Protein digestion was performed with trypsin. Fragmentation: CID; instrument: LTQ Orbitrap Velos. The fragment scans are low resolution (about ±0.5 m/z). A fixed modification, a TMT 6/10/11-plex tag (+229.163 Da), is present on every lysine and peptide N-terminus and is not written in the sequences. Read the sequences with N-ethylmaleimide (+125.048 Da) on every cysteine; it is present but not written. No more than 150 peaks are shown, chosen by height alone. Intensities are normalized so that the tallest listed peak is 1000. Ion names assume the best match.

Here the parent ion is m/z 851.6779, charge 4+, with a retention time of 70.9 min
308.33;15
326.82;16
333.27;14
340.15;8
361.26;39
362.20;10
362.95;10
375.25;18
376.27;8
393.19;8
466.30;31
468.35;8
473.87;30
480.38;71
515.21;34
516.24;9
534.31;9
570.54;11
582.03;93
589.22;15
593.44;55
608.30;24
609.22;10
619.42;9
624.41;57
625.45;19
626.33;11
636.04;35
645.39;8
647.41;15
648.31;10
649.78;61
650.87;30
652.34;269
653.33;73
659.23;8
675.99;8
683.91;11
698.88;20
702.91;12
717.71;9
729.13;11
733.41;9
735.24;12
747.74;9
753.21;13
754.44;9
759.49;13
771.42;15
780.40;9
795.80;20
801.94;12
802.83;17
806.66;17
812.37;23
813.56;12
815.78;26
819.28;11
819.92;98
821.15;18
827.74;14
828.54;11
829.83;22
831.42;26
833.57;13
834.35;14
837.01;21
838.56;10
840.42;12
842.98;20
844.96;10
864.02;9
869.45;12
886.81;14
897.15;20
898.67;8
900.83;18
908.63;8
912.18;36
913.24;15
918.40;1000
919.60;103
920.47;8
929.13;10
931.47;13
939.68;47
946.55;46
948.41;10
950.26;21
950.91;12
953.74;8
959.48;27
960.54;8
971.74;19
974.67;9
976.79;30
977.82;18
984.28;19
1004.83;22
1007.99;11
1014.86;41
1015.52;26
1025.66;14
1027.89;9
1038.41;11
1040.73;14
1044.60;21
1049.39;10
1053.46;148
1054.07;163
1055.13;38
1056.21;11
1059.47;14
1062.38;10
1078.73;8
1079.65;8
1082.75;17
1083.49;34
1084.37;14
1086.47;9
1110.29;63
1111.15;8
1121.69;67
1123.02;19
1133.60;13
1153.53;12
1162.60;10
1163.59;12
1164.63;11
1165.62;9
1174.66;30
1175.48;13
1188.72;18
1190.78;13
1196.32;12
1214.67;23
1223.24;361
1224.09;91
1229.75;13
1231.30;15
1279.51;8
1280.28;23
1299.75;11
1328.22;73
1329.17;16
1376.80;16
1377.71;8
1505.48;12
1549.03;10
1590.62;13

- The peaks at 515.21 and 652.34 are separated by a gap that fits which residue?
  The difference is 137.13, which corresponds to histidine (H), residue mass 137.06.

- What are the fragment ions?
  918.40 is y22^3, 1223.24 is y19^2, 652.34 is b4, 1053.46 is y16^2, 582.03 is y8^2, 1328.22 is y21^2, 653.33 is b4 13C, 480.38 is b7^2, 1121.69 is b18^2, 1110.29 is y17^2, 649.78 is b10^2, 593.44 is b9^2, 946.55 is y6, 361.26 is b1, 515.21 is b3, 473.87 is y6^2, 1174.66 is y18^2, 959.48 is b7, 831.42 is y12^2, 1004.83 is y15^2, 950.26 is b16^2, 1044.60 is y16-H2O^2, 362.20 is b1 13C, 516.24 is b3 13C, 960.54 is b7 13C

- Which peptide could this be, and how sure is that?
  MPGHPPLPEIPSEMGVCDSEKPESTR
Match confidence: 0.99

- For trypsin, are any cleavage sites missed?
  Zero.